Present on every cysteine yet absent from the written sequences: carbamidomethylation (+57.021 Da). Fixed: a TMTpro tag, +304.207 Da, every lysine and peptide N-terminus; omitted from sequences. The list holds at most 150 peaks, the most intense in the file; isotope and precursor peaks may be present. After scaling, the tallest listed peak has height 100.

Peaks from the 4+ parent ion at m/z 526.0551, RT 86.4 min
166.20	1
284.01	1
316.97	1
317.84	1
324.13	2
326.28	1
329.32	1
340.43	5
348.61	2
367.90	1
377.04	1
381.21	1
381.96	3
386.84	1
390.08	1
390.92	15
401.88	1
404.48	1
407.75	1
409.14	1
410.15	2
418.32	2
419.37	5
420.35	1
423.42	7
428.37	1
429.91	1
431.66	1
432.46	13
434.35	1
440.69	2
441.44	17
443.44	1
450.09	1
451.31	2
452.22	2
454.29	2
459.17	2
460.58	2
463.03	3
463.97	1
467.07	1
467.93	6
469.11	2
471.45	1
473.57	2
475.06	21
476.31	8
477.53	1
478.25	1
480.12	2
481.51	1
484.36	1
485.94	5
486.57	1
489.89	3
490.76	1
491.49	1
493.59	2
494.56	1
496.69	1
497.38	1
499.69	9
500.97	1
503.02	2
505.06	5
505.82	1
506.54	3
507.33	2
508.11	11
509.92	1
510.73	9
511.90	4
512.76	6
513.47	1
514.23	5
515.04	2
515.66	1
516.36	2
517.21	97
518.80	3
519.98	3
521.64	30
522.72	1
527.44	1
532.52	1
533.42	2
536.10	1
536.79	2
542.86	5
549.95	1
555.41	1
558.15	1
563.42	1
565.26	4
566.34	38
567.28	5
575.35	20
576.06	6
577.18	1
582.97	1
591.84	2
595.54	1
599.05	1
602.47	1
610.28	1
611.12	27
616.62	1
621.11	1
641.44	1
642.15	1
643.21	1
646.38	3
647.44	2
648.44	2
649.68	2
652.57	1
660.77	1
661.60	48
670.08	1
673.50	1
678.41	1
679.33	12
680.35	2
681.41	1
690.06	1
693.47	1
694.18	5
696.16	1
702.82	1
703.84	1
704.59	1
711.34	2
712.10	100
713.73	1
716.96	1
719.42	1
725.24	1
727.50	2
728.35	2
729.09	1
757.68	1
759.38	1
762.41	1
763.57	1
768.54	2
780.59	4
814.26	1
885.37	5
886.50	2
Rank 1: NFLTTAIRPHGIFGPR (confidence 99%)
PTMs: only the fixed ones; Elemental formula: C91[13C]7H154N26[15N]2O23; Share of listed intensity explained: 47%; Protein match: Sterol-4-alpha-carboxylate 3-dehydrogenase, decarboxylating (NSDHL, Q15738); Position in protein: 192-207; Protein's organism: Homo sapiens; Precursor neutral mass: 2100.191 Da
Ions assigned:
390.92 → b4^2
419.37 → b1
420.35 → b1+i
475.06 → y13^3
518.80 → y9^2
521.64 → precursor-H2O^4
566.34 → b2
567.28 → b2+i
575.35 → y10^2
611.12 → y11^2
646.38 → y6
661.60 → y12^2
679.33 → b3
680.35 → b3+i
712.10 → y13^2
780.59 → b4

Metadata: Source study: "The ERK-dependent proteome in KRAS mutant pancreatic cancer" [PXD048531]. Sampled organism(s): Homo sapiens. The sample: material: cultured cells; health: pancreatic ductal adenocarcinoma (KRAS mutant); extract: total peptides (global proteome); multiplexed conditions: SCH772984 1 uM vs vehicle (DMSO), 1 h and 24 h; fraction: 15. Digestion enzyme: trypsin. The mass spectrometer used was Orbitrap Fusion Lumos, with CID as the fragmentation method. Fragment masses are of low resolution, good to about 0.5 m/z.